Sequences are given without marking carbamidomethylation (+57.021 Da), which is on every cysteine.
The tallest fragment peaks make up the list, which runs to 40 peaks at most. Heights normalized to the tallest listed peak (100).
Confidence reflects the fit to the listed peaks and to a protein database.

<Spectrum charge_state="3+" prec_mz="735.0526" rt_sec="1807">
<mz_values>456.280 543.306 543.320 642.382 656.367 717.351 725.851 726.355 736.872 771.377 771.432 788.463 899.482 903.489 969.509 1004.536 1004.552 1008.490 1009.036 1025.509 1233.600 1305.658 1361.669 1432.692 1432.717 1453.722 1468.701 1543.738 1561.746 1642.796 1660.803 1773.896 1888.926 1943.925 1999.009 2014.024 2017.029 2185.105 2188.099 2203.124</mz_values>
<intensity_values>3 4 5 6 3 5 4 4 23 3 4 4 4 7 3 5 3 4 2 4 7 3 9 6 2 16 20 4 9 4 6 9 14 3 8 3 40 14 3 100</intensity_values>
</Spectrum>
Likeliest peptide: SVKDLVEAGADNTDNANKTLK
ID confidence: 0.99
Other contenders: none
Modifications: none; Molecular formula: C91H155N27O36; Precursor mass error: +10.5 ppm; Intensity explained: 68%; Cleavages seen: 13 of 20; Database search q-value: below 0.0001; Protein match: DUF4270 family protein (D1632_15710, A0A3M7L9W1); Residues: 450-470; Protein's organism: Chryseobacterium nematophagum; Neutral mass: 2202.136 Da
Fragment annotation:
- 788.463: y(7)
- 903.489: y(8)
- 1004.536: y(9)
- 1233.600: y(11)
- 1361.669: y(13)
- 1432.692: y(14)
- 1561.746: y(15)
- 1660.803: y(16)
- 1773.896: y(17)
- 1888.926: y(18)
- 2017.029: y(19)
- 543.320: b(5)
- 642.382: b(6)
- 771.432: b(7)
- 899.482: b(9)
- 1943.925: b(19)
- 1543.738: y(15)-H2O
- 1642.796: y(16)-H2O
- 1999.009: y(19)-H2O
- 2203.124: prec
- 456.280: VKDL internal

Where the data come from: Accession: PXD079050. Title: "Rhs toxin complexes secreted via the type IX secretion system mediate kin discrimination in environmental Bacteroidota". Organism(s): Chryseobacterium nematophagum. Digestion enzyme: trypsin. What were the spectra measured on? timsTOF HT.